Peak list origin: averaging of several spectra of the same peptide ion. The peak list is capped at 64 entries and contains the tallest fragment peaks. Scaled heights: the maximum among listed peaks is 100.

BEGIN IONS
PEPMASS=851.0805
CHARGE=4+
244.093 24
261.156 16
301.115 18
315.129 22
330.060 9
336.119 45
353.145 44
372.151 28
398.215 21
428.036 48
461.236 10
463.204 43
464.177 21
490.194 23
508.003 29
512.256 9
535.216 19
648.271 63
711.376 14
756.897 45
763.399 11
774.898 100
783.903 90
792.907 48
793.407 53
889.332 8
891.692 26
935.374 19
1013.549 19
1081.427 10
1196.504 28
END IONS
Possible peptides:
1. YGDQAMAGMDHSQM[+15.9949]M[+15.9949]GHMGHGNMNHMNHGGK - 0.05
2. YGDQAMAGMDHSQM[+15.9949]MGHM[+15.9949]GHGNMNHMNHGGK - 0.05
3. YGDQAMAGMDHSQMM[+15.9949]GHM[+15.9949]GHGNMNHMNHGGK - 0.05
4. YGDQAMAGM[+15.9949]DHSQM[+15.9949]MGHMGHGNMNHMNHGGK - 0.05
The site of the modification is ambiguous.
Annotated peaks for the first candidate: {"261.16": "y3", "398.22": "y4", "512.26": "y5", "1196.50": "y11", "336.12": "b3", "464.18": "b4", "535.22": "b5"}

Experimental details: The origin of the sample is Escherichia coli. Ions fragmented via HCD.